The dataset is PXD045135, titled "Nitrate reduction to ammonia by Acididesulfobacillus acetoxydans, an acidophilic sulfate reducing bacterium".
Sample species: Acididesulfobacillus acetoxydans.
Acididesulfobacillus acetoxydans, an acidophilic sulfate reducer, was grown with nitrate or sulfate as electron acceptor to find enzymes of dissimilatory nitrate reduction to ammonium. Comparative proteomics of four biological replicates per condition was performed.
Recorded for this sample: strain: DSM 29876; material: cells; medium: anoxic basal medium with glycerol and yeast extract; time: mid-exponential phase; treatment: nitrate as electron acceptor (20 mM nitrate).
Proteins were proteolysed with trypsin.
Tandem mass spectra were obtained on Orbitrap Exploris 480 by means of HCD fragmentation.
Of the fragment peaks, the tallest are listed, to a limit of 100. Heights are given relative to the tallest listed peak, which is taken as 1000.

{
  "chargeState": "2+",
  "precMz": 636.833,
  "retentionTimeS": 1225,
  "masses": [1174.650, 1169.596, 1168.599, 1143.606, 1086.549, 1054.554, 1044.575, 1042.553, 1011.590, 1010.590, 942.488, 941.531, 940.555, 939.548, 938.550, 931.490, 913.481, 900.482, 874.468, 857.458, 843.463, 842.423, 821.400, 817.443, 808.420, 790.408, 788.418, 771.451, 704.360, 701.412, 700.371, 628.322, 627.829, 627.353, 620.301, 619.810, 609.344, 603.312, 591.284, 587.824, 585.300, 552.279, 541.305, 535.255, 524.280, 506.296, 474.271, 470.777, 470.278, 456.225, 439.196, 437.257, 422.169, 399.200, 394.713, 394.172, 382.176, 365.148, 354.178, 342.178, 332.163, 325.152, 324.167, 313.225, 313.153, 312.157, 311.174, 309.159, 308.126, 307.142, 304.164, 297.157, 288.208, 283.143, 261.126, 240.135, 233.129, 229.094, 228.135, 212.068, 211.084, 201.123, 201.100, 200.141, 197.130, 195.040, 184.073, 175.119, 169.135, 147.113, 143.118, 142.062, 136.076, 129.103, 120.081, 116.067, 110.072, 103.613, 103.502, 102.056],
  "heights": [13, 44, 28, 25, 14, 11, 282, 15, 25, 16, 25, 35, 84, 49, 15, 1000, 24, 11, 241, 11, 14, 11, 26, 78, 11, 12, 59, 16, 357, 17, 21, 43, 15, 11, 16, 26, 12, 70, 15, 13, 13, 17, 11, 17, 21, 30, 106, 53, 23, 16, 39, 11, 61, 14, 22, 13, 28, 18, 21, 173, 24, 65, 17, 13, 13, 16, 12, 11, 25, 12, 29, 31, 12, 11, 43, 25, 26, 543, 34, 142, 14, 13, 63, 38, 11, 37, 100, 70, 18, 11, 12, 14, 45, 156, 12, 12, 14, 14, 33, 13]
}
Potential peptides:
1. NNLGGITEGIER, probability 99%
Elemental formula: C52H89N17O20
Monoisotopic mass: 1271.6470 Da
Explained intensity: 67%
Bond coverage: 9 of 11
Protein match: Methyl-accepting chemotaxis (MCP) signaling domain protein (DEACI_0302, A0A8S0X739)
Observed mass: 1271.651 Da
Order taken from the database: G9-I10
Ion assignments:
y1 175.119
y2 304.164
y4 474.271
y5 603.312
y6 704.360
y7 817.443
y8 874.468
y9 931.490
y10 1044.575
b2 229.094
b3 342.178
b4 399.200
b5 456.225
y5-H2O 585.300
y9-H2O 913.481
b2-H2O 211.084
b2-NH3 212.068
b3-H2O 324.167
b3-NH3 325.152
b4-NH3 382.176
b5-NH3 439.196
b6-NH3 552.279
a2 201.100
precursor-H2O²⁺ 627.829
precursor-NH3²⁺ 628.322
int. NL-CO 200.141
int. NL 228.135
imm E 102.056